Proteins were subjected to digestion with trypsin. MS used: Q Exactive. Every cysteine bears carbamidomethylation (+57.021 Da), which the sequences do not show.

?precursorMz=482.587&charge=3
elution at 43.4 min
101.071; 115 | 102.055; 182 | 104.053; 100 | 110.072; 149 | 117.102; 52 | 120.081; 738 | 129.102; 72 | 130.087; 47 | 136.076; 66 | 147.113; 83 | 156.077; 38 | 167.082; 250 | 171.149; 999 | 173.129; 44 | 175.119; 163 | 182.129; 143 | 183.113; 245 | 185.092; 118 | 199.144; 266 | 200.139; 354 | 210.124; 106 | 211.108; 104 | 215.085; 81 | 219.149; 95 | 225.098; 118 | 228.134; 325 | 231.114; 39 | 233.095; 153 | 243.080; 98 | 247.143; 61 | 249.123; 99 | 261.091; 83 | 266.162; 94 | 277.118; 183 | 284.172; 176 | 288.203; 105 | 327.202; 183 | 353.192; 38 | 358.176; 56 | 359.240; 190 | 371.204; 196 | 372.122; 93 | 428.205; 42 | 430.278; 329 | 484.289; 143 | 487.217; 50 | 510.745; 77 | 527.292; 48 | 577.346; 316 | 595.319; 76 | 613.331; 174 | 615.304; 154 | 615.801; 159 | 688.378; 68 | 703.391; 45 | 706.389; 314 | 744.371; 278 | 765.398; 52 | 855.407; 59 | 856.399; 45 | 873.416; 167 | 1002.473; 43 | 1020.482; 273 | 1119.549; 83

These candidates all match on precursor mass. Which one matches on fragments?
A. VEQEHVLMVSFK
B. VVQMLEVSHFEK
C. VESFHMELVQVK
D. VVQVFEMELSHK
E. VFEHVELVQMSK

Pick D, VVQVFEMELSHK.

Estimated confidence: 99%
Assigned peaks: 147.11 -> y1; 284.17 -> y2; 371.20 -> y3; 484.29 -> y4; 613.33 -> y5; 744.37 -> y6; 873.42 -> y7; 1020.48 -> y8; 510.75 -> y8^2; 1119.55 -> y9; 199.14 -> b2; 327.20 -> b3; 129.10 -> y1-H2O; 130.09 -> y1-NH3; 266.16 -> y2-H2O; 353.19 -> y3-H2O; 595.32 -> y5-H2O; 855.41 -> y7-H2O; 428.21 -> y7-H2O^2; 1002.47 -> y8-H2O; 615.30 -> y10-H2O^2; 615.80 -> y10-NH3^2; 171.15 -> a2; 200.14 -> internal VQ-CO; 219.15 -> internal VF-CO; 225.10 -> internal SH; 228.13 -> internal VQ; 233.10 -> internal EM-CO; 243.08 -> internal EM-H2O; 247.14 -> internal VF; 249.12 -> internal FE-CO; 261.09 -> internal EM; 277.12 -> internal FE; 101.07 -> immonium Q; 102.06 -> immonium E; 104.05 -> immonium M; 110.07 -> immonium H; 120.08 -> immonium F